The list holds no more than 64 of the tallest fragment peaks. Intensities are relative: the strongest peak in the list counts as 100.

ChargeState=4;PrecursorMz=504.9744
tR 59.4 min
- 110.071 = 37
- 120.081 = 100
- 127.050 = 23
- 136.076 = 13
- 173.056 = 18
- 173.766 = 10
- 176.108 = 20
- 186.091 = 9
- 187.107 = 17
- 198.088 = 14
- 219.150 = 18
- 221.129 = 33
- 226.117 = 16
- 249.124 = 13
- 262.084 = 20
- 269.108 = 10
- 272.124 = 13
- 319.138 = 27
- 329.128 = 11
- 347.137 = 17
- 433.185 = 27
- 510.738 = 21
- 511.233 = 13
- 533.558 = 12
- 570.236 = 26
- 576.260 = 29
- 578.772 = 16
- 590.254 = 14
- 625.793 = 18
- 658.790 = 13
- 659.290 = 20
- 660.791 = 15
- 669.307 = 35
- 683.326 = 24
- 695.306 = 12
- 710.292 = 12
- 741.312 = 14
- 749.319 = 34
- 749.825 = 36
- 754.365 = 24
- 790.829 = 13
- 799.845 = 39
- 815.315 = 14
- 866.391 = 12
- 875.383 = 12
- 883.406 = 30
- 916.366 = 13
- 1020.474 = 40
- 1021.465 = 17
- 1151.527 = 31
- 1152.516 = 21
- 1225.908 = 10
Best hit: GDVFTC[Carbamidomethyl]SVMHEALHNHY 0.99
PTMs: carbamidomethylation on C6 | Formula: C87H125N25O27S2 | Error: +3.3 ppm | Matched intensity: 72% | Measured neutral mass: 2015.868 Da | Cleavage: one end was not made by the enzyme | Order taken from the database: G1-D2, H16-Y17
Fragment matches:
immonium F 120.081
y8 1020.474
y13++ 799.845
immonium H 110.071
y12++ isotope 749.825
y11++ 669.307
y12++ 749.319
FT-CO internal 221.129
y9 1151.527
y7 883.406
y9++ 576.260
y3 433.185
y2 319.138
y4 570.236
y6 754.365
y5 683.326
y8++ 510.738
TC[Carbamidomethyl] internal 262.084
b2 173.056
y10++ 625.793
C[Carbamidomethyl]SV internal 347.137
SV internal 187.107
y11-NH3++ 660.791
immonium Y 136.076
y13-H2O++ 790.829
FT internal 249.124
b3 272.124
y7-NH3 866.391
y13+++ 533.558
C[Carbamidomethyl]SV-H2O internal 329.128
MH internal 269.108

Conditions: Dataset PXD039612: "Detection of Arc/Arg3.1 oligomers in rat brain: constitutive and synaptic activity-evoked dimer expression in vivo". This one is from Rattus norvegicus. Proteins were digested with trypsin. Acquisition: HCD on Orbitrap Exploris 480.